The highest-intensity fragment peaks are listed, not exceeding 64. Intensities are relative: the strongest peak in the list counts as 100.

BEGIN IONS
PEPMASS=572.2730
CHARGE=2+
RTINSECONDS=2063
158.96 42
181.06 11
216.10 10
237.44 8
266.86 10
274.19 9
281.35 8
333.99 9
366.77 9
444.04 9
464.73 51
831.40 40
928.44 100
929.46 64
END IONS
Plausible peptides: {"SQPDENQAVR": "90%"}
Modified residues: none; Elemental formula: C45H74N16O19; Calculated mass: 1142.5316 Da; Mass error: -0.1 ppm; Intensity explained: 55%; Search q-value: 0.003; Taxon: Bdellovibrio bacteriovorus; Measured neutral mass: 1142.531 Da
Ions assigned: 216.10 b2, 274.19 y2, 464.73 y8²⁺, 831.40 y7, 928.44 y8

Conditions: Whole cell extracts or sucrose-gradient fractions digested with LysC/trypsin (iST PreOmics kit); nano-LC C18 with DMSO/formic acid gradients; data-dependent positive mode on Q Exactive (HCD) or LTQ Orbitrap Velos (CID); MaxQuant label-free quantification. Sample details: organism: Bdellovibrio bacteriovorus; material: cells; extract: whole cell extract; method: Q Exactive, HCD, 120 min gradient. Proteins were subjected to digestion with trypsin. The fragmentation method was HCD.